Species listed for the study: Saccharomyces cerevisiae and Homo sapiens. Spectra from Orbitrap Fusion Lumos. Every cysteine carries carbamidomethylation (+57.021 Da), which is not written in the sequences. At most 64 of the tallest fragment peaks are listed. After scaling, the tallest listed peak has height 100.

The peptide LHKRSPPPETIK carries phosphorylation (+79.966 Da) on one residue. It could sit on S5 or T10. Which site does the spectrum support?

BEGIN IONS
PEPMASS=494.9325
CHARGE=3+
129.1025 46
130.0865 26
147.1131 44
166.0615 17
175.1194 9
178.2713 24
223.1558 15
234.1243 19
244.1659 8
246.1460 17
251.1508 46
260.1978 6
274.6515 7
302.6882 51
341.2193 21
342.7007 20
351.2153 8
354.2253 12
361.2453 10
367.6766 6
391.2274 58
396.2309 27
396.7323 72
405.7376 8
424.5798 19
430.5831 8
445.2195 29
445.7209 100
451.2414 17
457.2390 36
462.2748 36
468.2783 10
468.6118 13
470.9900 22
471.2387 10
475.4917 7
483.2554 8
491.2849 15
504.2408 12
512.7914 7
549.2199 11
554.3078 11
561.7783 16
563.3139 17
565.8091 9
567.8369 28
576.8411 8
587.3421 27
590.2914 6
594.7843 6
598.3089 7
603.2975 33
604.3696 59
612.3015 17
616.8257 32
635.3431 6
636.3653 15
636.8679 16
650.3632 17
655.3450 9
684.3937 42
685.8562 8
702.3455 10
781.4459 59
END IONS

Answer: S5 (LHKRS[Phospho]PPPETIK). A fit to y7^2 at 391.2274, y6 at 684.3937 and y7 at 781.4459 is obtained with S5 and not with T10.

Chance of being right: 99%
Fragment matches: 129.1025 y1-18 | 130.0865 y1-17 | 147.1131 y1 | 223.1558 a2 | 251.1508 b2 | 260.1978 y2 | 302.6882 b5-98^2 | 342.7007 y6^2 | 351.2153 b6-98^2 | 361.2453 y3 | 391.2274 y7^2 | 457.2390 y11^3 | 462.2748 prec-98^3 | 512.7914 b9-98^2 | 561.7783 b9^2 | 563.3139 b10-98^2 | 567.8369 y10-98^2 | 587.3421 y5 | 603.2975 b10-18^2 | 604.3696 b5-98 | 612.3015 b10^2 | 616.8257 y10^2 | 635.3431 int(PPPETI) | 636.3653 y11-98^2 | 636.8679 y11-98^2+i | 684.3937 y6 | 702.3455 b5 | 781.4459 y7